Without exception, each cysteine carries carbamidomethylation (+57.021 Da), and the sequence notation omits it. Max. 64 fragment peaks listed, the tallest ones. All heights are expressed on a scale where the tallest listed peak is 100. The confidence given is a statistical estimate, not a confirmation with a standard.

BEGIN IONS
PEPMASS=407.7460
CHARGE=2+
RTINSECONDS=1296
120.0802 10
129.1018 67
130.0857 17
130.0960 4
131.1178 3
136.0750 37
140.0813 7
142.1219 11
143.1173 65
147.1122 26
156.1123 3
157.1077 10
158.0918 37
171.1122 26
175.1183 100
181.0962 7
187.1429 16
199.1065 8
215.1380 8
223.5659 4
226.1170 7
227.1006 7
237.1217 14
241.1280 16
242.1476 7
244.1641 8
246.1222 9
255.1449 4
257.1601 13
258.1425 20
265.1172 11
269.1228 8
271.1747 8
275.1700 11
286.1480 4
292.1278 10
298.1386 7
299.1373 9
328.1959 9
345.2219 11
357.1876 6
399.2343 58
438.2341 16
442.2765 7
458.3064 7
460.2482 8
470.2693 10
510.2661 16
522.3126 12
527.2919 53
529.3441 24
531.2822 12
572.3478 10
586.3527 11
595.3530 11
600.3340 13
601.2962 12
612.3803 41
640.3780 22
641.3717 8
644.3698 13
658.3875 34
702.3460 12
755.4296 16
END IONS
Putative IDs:
1) REALGLR (0.99)
Mods: none | Elemental formula: C34H63N13O10 | Calculated monoisotopic mass: 813.4821 Da | Bond coverage: 6 of 6 | Organism: Mus musculus
Labelled peaks: y1 = 175.1183, prec-NH3++ = 399.2343, b5 = 527.2919, a6 = 612.3803, y1-NH3 = 158.0918, y6 = 658.3875, y5 = 529.3441, b6 = 640.3780, b5-NH3 = 510.2661, y3 = 345.2219, y1-H2O = 157.1077, b4 = 470.2693, y3-NH3 = 328.1959, b2-NH3 = 269.1228, y2-NH3 = 271.1747, a4 = 442.2765, int(ALG) = 242.1476, y4 = 458.3064, b3 = 357.1876, b2 = 286.1480, b5-H2O++ = 255.1449

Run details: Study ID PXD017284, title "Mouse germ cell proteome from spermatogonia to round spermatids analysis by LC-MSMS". organism=Mus musculus. Sample details: material: male germ cells; fraction: fraction 3. Cleavage enzyme: trypsin. Instrument and fragmentation method: Q Exactive HF, HCD.